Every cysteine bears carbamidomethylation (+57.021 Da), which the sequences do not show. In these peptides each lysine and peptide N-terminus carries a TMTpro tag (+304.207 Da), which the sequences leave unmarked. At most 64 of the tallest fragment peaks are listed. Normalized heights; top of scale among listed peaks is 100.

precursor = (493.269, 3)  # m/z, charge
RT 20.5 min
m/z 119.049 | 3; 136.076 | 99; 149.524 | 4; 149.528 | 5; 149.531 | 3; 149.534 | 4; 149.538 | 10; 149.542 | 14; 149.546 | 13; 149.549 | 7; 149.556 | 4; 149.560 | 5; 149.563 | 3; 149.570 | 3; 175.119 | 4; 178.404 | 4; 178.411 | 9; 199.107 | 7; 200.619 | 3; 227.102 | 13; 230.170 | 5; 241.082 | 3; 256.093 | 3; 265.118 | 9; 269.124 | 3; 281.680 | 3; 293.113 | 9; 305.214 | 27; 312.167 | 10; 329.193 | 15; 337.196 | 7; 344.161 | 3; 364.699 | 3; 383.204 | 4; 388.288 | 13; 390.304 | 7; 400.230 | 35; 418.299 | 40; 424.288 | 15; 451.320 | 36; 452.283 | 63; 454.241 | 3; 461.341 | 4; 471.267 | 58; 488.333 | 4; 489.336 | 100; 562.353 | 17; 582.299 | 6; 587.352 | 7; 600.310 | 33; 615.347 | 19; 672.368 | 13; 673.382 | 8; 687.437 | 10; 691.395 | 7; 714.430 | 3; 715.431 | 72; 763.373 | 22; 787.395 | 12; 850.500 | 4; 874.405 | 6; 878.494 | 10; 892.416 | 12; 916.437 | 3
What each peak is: 489.336 b2+ | 136.076 imm Y | 715.431 b4+ | 471.267 y5+ | 418.299 b1+ | 400.230 y4+ | 600.310 y6+ | 305.214 intact tag | 763.373 y7+ | 329.193 y3+ | 227.102 int(PE) | 892.416 y8+ | 312.167 y3-NH3+ | 878.494 b5+ | 687.437 a4+ | 293.113 int(EY) | 265.118 int(EY-CO) | 390.304 a1+ | 199.107 int(PE-CO) | 582.299 y6-H2O+ | 874.405 y8-H2O+ | 383.204 y4-NH3+ | 850.500 a5+ | 461.341 a2+ | 175.119 y1+ | 454.241 y5-NH3+ | 200.619 y4++
Top hit: LAPEYEAAAT[Dehydrated]R [90%]
Molecular formula: C60[13C]7H105N15[15N]2O20; Matched intensity: 65%; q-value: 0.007; Organism: Homo sapiens; Order taken from the database: A9-T10

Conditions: The origin of the sample is Homo sapiens. Recorded for this sample: strain: HCT116; material: cell lysate; extract: soluble fraction after 48-58 °C heat gradient; multiplexed treatments: water control, O-acetyl-ADP-ribose, ADP-ribose, nicotinamide, NAD, AMP (1 mM each). The proteins underwent trypsin digestion. MS instrument: Orbitrap Fusion Lumos | fragmentation: HCD.